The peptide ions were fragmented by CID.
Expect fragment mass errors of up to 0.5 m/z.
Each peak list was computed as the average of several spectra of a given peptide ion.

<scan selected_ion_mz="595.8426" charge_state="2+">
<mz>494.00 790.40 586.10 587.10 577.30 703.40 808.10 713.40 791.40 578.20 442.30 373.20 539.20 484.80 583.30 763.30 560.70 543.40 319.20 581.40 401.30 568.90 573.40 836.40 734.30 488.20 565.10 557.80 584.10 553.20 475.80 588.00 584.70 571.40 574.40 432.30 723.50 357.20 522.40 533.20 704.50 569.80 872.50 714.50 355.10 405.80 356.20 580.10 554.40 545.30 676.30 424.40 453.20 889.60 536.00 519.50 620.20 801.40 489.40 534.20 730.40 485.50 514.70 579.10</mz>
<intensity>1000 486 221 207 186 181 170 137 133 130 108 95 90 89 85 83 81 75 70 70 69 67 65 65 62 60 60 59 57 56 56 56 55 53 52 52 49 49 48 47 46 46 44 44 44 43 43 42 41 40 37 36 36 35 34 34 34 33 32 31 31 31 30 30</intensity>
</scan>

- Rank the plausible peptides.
  FGPVSTGLITAK (confidence 0.99)

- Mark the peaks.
  - y3, 319.20
- a4, 373.20
- b4, 401.30
- y4, 432.30
- y10-H2O++, 484.80
- b5, 488.20
- y10++, 494.00
- y5, 545.30
- y7, 703.40
- y7 isotope, 704.50
- y8, 790.40
- y8 isotope, 791.40
- y9, 889.60

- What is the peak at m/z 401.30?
  m/z 401.30 is assigned as b4, that is, the first 4 residues (FGPV), charge 1+.

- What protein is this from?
  Mitochondrial inner membrane protease subunit 2 (SPBC336.13c, Q9UST2), residues 136 to 147.

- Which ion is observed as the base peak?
  Assignment for m/z 494.00: y10++, i.e. the last 10 residues (PVSTGLITAK), charge 2+.